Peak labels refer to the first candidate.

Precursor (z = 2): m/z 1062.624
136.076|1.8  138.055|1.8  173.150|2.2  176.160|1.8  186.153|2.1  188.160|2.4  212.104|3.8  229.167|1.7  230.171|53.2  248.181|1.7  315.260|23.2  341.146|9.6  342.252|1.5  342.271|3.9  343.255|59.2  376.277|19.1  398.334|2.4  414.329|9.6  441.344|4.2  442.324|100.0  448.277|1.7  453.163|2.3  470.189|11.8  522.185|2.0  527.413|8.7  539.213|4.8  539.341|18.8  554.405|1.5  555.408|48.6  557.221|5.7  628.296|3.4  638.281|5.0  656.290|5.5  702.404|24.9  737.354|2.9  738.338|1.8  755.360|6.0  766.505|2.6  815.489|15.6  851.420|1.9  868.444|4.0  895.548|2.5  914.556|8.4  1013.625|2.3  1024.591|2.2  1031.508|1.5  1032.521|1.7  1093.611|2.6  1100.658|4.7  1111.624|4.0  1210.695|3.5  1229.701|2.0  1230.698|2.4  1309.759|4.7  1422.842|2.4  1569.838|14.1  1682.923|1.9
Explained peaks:
- 376.277: y1 +K(tmt)
- 539.341: y2 +Y
- 702.404: y3 +Y
- 815.489: y4 +I
- 914.556: y5 +V
- 1013.625: y6 +V
- 1100.658: y7 +S
- 1229.701: y8 +E
- 1569.838: y11 +PNE
- 1682.923: y12 +I
- 343.255: b1 +(tmt)-I
- 442.324: b2 +V
- 555.408: b3 +I
- 766.505: b5 +PN
- 895.548: b6 +E
- 1024.591: b7 +E
- 1111.624: b8 +S
- 1210.695: b9 +V
- 1309.759: b10 +V
- 1422.842: b11 +I
- 1093.611: b8-H2O
- 315.260: a1
- 414.329: a2
- 527.413: a3
- 212.104: internal PN
- 341.146: internal PNE
- 470.189: internal PNEE
- 557.221: internal PNEES
- 656.290: internal PNEESV
- 136.076: immonium Y
- 230.171: cleaved tag
- 1230.698: y8 iso1
Matches:
1. (tmt)-IVIPNEESVVIYYK(tmt)	very high
Formula: C95[13C]8H164N18[15N]2O27 | Cleavages seen: 12 of 13 | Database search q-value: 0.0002 | Organism: Homo sapiens | Neutral mass: 2123.233 Da

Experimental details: The sample is from Homo sapiens. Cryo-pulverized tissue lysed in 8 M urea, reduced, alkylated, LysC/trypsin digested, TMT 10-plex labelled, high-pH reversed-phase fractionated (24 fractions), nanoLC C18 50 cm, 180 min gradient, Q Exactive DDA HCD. Experimental condition: material: lung tissue; clinical group: never-smoker lung adenocarcinoma without EGFR or ALK alteration; extract: tryptic peptides, high-pH reversed-phase fraction, global proteome; fraction: 9. The proteins were cleaved with trypsin. Mass spectrometer: Q Exactive. Fragmentation method: HCD.